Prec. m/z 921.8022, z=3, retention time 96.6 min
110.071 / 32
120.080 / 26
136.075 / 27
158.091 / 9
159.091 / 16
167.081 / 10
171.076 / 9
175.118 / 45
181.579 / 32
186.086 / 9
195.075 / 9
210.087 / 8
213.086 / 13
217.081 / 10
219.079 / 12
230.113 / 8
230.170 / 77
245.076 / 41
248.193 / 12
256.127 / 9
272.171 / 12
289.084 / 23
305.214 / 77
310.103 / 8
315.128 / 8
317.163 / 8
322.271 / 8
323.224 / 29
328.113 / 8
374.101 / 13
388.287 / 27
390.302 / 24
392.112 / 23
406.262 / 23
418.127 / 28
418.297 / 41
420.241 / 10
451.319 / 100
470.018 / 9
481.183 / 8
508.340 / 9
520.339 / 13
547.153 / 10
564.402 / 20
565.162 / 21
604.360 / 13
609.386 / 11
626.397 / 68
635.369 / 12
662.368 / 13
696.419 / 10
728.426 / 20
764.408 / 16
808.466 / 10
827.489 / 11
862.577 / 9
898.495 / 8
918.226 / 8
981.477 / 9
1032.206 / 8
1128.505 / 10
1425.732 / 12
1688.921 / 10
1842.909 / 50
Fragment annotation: 451.32 y1; 564.40 y2; 808.47 y4; 289.08 b2; 418.13 b3; 565.16 b4; 547.15 b4-H2O; 305.21 whole tag
Peptide: (ac)-MDEM(ox)ATTQISK(tmtpro)DELDELK(tmtpro)
Match probability: 0.90
Modified residues: acetylation on the N-terminus, oxidation on M4, a TMTpro tag on K11 and a TMTpro tag on K18
Molecular formula: C104[13C]14H197N23[15N]4O43S2
Precursor error: -0.1 ppm
Bond coverage: 6 of 17
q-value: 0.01
Protein: Plastin-3 (Pls3, Q99K51)
Position in protein: 1-18
Organism: Mus musculus
Stretches of unproven order: M1-D2, A5-L14, D15-E16

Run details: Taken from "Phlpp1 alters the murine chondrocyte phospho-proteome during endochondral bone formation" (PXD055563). In terms of species, the sample is from Mus musculus. Recorded for this sample: material: chondrocytes; extract: total protein (unenriched); fraction: 12. The digestion used trypsin. The instrument used was Orbitrap Fusion Lumos.